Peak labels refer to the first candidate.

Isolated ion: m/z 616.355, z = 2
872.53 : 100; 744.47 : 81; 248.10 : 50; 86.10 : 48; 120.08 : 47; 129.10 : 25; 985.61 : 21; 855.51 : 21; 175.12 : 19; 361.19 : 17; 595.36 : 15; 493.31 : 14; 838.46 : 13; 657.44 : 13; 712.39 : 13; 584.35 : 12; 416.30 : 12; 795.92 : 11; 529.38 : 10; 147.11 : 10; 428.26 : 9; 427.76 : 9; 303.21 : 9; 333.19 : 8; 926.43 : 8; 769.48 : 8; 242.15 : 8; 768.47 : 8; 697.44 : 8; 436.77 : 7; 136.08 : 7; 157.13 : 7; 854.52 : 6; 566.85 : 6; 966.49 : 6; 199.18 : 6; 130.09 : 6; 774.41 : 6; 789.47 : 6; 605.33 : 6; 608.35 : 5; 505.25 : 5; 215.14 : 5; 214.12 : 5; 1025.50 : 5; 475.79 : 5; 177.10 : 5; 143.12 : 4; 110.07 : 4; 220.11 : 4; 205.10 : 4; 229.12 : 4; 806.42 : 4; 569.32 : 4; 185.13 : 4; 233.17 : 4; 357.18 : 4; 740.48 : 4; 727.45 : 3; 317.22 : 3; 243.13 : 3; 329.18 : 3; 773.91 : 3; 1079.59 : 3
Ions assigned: y1 at 175.12, y2 at 303.21, y3 at 416.30, y4 at 529.38, y5 at 657.44, y6 at 744.47, y7 at 872.53, y7++ at 436.77, y8 at 985.61, y8++ at 493.31, y9++ at 566.85, y6-NH3 at 727.45, y7-H2O at 854.52, y7-NH3 at 855.51, y7-H2O++ at 427.76, y7-NH3++ at 428.26, int(IQ) at 242.15, int(IQS) at 329.18, immonium L/I at 86.10, immonium F at 120.08
Proposed peptide: (+42.01)-GFIQSQIIKR
How sure: 0.90
Modified residues: acetylation on the N-terminus
Elemental formula: C56H94N16O15
Calculated monoisotopic mass: 1230.7085 Da
Share of listed intensity explained: 56%
Backbone bonds with an ion: 9 of 9
Residues the ladder does not order: none

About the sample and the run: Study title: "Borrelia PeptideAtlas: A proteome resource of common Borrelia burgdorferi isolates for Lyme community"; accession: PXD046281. Organism of origin: Borreliella burgdorferi. Sample details: run type: fraction series; strain: B31-5A4; extract: total proteome, high pH reversed-phase fractionation; fraction: fraction 7.